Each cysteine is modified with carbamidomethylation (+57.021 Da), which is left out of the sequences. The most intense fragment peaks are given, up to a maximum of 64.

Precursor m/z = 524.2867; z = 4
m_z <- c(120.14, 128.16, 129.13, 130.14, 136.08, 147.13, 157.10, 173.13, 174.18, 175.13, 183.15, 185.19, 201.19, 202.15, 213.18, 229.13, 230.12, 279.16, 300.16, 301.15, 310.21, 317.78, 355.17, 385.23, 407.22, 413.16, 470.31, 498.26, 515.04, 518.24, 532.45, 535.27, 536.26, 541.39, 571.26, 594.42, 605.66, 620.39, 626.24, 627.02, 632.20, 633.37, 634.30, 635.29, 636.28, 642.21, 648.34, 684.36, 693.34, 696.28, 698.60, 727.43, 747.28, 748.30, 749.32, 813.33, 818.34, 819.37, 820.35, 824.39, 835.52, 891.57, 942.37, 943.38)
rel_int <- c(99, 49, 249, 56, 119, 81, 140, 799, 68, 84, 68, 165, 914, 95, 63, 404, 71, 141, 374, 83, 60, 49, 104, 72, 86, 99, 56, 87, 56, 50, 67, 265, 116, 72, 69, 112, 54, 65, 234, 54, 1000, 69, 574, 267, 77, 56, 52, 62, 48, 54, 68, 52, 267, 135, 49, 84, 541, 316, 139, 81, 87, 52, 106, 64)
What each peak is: y1 +K at 147.13 | y2 +Y at 310.21 | y4 +FN at 571.26 | y5 +L at 684.36 | y6 +E at 813.33 | y7 +E at 942.37 | y14³⁺ at 594.42 | y15³⁺ +I at 632.20 | b2 +SI at 201.19 | y1-H2O at 129.13 | b2-H2O at 183.15 | a2 at 173.13 | y3-NH3 or y6²⁺ at 407.22 | immonium F at 120.14 | immonium Y at 136.08 | y7 13C at 943.38
Best hit: SIIDRIPTQKEELFNYK - almost certain, 99%
Mods: none
Molecular formula: C95H152N24O29
Theoretical neutral mass: 2093.1157 Da
Bond coverage: 8 of 16
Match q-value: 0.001
Protein: BcDNA.LD23634 (BcDNA.LD23634, Q9V3Y5)
Protein positions: 894-910
Taxon: Drosophila melanogaster
Precursor neutral mass: 2093.118 Da

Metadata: Species listed for the study: Drosophila melanogaster and Homo sapiens. Recorded for this sample: strain: S2. The peptides come from proteins digested with trypsin. The peptides were measured on Orbitrap Fusion. Expect fragment mass errors of up to 0.5 m/z.